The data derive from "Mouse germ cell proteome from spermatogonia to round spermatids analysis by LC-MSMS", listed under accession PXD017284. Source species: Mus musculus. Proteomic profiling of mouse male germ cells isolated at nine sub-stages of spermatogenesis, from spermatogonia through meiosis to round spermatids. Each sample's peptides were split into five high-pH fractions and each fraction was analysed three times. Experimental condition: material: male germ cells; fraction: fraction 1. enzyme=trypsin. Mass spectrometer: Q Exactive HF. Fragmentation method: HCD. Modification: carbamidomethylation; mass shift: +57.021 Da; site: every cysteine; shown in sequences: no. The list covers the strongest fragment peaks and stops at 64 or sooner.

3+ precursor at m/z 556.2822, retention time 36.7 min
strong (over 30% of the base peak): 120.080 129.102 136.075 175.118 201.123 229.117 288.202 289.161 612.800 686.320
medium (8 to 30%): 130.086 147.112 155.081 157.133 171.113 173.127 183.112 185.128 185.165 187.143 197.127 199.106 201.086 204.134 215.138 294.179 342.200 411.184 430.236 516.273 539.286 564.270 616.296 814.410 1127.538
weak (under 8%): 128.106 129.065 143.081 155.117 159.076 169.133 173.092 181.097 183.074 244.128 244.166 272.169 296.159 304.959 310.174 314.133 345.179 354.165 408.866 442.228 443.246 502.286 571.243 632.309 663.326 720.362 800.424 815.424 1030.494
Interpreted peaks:
m/z 175.118: y1 +R
m/z 289.161: y2 +N
m/z 686.320: y6
m/z 814.410: y7 +K
m/z 1030.494: y9 +TD
m/z 1127.538: y10 +P
m/z 564.270: y10^2
m/z 612.800: y11^2 +P
m/z 663.326: y12^2 +T
m/z 229.117: b2 +DL
m/z 342.200: b3 +L
m/z 443.246: b4 +T
m/z 201.123: a2
m/z 296.159: int. TPP
m/z 314.133: int. PTD
m/z 411.184: int. PPTD
m/z 442.228: int. PTDK
Interpretation: DLLTPPTDKPGQDNR
P(correct): 0.99
Not ruled out: none
Molecular formula: C70H115N21O26
Calculated monoisotopic mass: 1665.8322 Da
Cleavages seen: 9 of 14
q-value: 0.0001
Source protein: Lysine-specific demethylase 2A (Kdm2a, P59997)
Taxon: Mus musculus
Measured neutral mass: 1665.825 Da